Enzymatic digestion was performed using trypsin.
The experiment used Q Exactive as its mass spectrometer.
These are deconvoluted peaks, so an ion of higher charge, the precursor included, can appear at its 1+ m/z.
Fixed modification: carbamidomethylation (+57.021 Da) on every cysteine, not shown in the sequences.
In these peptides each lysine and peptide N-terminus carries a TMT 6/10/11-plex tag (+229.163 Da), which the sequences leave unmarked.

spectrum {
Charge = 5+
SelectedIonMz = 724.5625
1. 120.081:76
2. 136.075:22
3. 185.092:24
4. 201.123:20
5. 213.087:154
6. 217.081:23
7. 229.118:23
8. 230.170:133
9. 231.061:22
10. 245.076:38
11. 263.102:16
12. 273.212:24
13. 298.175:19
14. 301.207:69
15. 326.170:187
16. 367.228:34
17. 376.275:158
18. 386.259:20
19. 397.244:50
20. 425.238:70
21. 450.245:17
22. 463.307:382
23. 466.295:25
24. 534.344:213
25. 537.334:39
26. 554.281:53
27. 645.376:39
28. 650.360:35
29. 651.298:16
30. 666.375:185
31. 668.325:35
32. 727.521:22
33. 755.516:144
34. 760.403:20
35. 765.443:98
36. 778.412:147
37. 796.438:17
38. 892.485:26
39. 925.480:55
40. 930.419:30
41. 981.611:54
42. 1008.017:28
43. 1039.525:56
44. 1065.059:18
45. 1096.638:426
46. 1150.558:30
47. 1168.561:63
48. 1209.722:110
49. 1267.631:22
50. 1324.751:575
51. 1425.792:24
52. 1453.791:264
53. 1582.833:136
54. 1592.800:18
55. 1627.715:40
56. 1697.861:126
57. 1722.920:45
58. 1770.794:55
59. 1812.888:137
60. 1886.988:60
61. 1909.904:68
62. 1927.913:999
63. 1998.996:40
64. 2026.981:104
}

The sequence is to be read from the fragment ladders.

The precursor at m/z 724.5625 with charge 5+ has a neutral mass of 3617.776 Da.

Reading from the C-terminal end, the y series starts at water plus a proton (19.018):
y1 376.275: +357.257 = K(+229.16)
y2 463.307: +87.032 = S
y3 534.344: +71.037 = A
y5 778.412: +244.068 = a gap consistent with D + E
y6 925.480: +147.068 = F
y7 1039.525: +114.045 = N
y8 1168.561: +129.036 = E
y9 1267.631: +99.070 = V
y ion 1592.800: +325.169 = a stretch of undetermined residues
Delta (MH+ - last y): 2025.98 = a stretch of undetermined residues

b series | from N-terminus | start H+ (1.007):
b1 301.207: +300.200 = A with the terminal +229.16
b3 755.516: +454.309 = a gap consistent with K(+229.16) + P
b5 981.611: +226.095 = a gap consistent with E + P
b6 1096.638: +115.027 = D
b7 1209.722: +113.084 = L/I
b8 1324.751: +115.029 = D
b9 1453.791: +129.040 = E
b10 1582.833: +129.042 = E
b11 1697.861: +115.028 = D
b12 1812.888: +115.027 = D
b13 1927.913: +115.025 = D
b14 2026.981: +99.068 = V

So far the sequence reads A<gap 454.309><gap 226.095>DLDEEDDDV<gap 325.169>VENF<gap 244.068>ASK, with masses in place of the unread parts. Any L could be I.

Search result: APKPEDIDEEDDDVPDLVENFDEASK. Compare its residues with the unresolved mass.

454.309 = PK(tmt) (calculated 454.311)
226.095 = PE (calculated 226.095)
325.169 = PDL (calculated 325.164)
244.068 = DE (calculated 244.070)
Its calculated mass is 3617.772 Da, and the precursor gives 3617.776.

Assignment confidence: 0.99
Identified fragments: [(120.081, "immonium F"), (185.092, "int(PD-CO)"), (201.123, "int(DI-CO)"), (213.087, "int(PD)"), (217.081, "int(ED-CO)"), (229.118, "int(DI)"), (230.170, "whole tag"), (231.061, "int(DD)"), (245.076, "int(ED)"), (263.102, "int(FD)"), (273.212, "a1"), (301.207, "b1"), (326.170, "int(PDL)"), (376.275, "y1"), (425.238, "int(VPDL)"), (463.307, "y2"), (534.344, "y3"), (554.281, "int(PDLVE)"), (645.376, "y4-H2O"), (668.325, "int(PDLVEN)"), (727.521, "a3"), (755.516, "b3"), (760.403, "y5-H2O"), (778.412, "y5"), (796.438, "int(PKPED)"), (925.480, "y6"), (981.611, "b5"), (1039.525, "y7"), (1096.638, "b6"), (1150.558, "y8-H2O"), (1168.561, "y8"), (1209.722, "b7"), (1267.631, "y9"), (1324.751, "b8"), (1425.792, "a9"), (1453.791, "b9"), (1582.833, "b10"), (1592.800, "y12"), (1697.861, "b11"), (1812.888, "b12"), (1909.904, "b13-H2O"), (1927.913, "b13"), (1998.996, "a14"), (2026.981, "b14")]